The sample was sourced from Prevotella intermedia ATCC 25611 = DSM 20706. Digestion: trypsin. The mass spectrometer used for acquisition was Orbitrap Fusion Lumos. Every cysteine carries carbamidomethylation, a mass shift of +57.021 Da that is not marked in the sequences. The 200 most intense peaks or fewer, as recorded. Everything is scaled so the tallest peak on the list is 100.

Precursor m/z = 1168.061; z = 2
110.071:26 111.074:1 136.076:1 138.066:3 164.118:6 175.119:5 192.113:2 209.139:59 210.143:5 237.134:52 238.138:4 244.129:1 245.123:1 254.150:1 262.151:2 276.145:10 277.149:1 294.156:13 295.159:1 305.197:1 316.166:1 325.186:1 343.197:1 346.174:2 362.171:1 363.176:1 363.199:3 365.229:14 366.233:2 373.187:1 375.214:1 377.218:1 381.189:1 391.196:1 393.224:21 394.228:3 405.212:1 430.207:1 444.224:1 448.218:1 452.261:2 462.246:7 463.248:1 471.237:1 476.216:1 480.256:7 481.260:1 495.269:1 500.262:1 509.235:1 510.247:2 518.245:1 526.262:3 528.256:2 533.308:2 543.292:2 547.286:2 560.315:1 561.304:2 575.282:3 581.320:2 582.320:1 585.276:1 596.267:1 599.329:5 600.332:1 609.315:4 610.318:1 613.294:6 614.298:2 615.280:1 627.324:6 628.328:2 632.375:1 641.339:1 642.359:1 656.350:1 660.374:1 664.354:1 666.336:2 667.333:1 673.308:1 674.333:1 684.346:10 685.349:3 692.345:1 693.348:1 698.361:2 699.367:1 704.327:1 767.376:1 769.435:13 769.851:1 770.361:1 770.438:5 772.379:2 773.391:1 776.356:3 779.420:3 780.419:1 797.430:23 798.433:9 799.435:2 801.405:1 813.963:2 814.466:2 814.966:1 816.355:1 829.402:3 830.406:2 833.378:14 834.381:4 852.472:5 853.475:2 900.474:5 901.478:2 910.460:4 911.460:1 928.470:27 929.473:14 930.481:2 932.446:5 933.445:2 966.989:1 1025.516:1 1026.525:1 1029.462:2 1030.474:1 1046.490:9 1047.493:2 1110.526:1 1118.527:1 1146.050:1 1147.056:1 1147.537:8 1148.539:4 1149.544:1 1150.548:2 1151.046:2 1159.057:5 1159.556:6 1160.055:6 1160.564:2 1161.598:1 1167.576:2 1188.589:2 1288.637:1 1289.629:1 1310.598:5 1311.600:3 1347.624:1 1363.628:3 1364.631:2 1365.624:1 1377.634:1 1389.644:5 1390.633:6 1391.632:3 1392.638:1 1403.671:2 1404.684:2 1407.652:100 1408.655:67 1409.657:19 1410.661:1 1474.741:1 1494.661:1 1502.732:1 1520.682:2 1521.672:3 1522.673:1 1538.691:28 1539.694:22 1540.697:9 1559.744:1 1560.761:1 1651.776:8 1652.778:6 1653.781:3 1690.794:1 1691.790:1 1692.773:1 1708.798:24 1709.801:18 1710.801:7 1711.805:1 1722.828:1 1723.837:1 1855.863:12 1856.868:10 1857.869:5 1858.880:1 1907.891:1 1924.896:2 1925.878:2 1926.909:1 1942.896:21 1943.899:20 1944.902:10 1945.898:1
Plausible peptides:
1. HVGVSFGLMPYTNVGYSYTSR 99%
Theoretical neutral mass: 2334.1103 Da; Bond coverage: 19 of 20; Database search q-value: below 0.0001; Neutral mass: 2334.107 Da; Order not fixed by the main ion series: H1-V2
Peak identities: Imm-H = 110.071; Imm-H iso1 = 111.074; Imm-Y = 136.076; y1 = 175.119; a2 = 209.139; a2 iso1 = 210.143; b2 = 237.134; b2 iso1 = 238.138; internal GVS = 244.129; y2-NH3 = 245.123; y2 = 262.151; b3-H2O = 276.145; b3-H2O iso1 = 277.149; b3 = 294.156; b3 iso1 = 295.159; internal VGVS = 343.197; y3-NH3 = 346.174; internal PYT = 362.171; y3 = 363.199; a4 = 365.229; a4 iso1 = 366.233; b4-H2O = 375.214; internal GVSF = 391.196; b4 = 393.224; b4 iso1 = 394.228; internal SFGL = 405.212; a5 = 452.261; b5-H2O = 462.246; b5-H2O iso1 = 463.248; internal PYTN = 476.216; b5 = 480.256; b5 iso1 = 481.260; y4-NH3 = 509.235; y4 = 526.262; internal PYTNV = 575.282; y5-NH3 = 596.267; a6 = 599.329; a6 iso1 = 600.332; b6-H2O = 609.315; b6-H2O iso1 = 610.318; y5 = 613.294; y5 iso1 = 614.298; b6 = 627.324; b6 iso1 = 628.328; a7 = 656.350; b7-H2O = 666.336; b7 = 684.346; b7 iso1 = 685.349; y12++ = 704.327; a8 = 769.435; y13++ = 769.851; a8 iso1 = 770.438; y6 = 776.356; b8-H2O = 779.420; b8-H2O iso1 = 780.419; b8 = 797.430; b8 iso1 = 798.433; b8 iso2 = 799.435; y7-NH3 = 816.355; y7 = 833.378; y7 iso1 = 834.381; a9 = 900.474; a9 iso1 = 901.478; b9-H2O = 910.460; b9-H2O iso1 = 911.460; b9 = 928.470; b9 iso1 = 929.473; b9 iso2 = 930.481; y8 = 932.446; y8 iso1 = 933.445; b10 = 1025.516; b10 iso1 = 1026.525; y9-NH3 = 1029.462; y9-NH3 iso1 = 1030.474; y9 = 1046.490; y9 iso1 = 1047.493; y10 = 1147.537; y10 iso1 = 1148.539; y10 iso2 = 1149.544; precursor-H2O++ = 1159.057; precursor-H2O++ iso1 = 1159.556; precursor-H2O++ iso2 = 1160.055; precursor-H2O++ iso3 = 1160.564; b11 = 1188.589; b12 = 1289.629; y11 = 1310.598; y11 iso1 = 1311.600; y12-H2O = 1389.644; y12-NH3 = 1390.633; y12-NH3 iso1 = 1391.632; y12-NH3 iso2 = 1392.638; b13 = 1403.671; b13 iso1 = 1404.684; y12 = 1407.652; y12 iso1 = 1408.655; y12 iso2 = 1409.657; y12 iso3 = 1410.661; a14 = 1474.741; b14 = 1502.732; y13-H2O = 1520.682; y13-NH3 = 1521.672; y13-NH3 iso1 = 1522.673; y13 = 1538.691; y13 iso1 = 1539.694; y13 iso2 = 1540.697; y14 = 1651.776; y14 iso1 = 1652.778; y14 iso2 = 1653.781; y15-H2O = 1690.794; y15-H2O iso1 = 1691.790; y15 = 1708.798; y15 iso1 = 1709.801; y15 iso2 = 1710.801; y15 iso3 = 1711.805; b16 = 1722.828; b16 iso1 = 1723.837; y16 = 1855.863; y16 iso1 = 1856.868; y16 iso2 = 1857.869; y16 iso3 = 1858.880; y17-H2O = 1924.896; y17 = 1942.896; y17 iso1 = 1943.899; y17 iso2 = 1944.902; y17 iso3 = 1945.898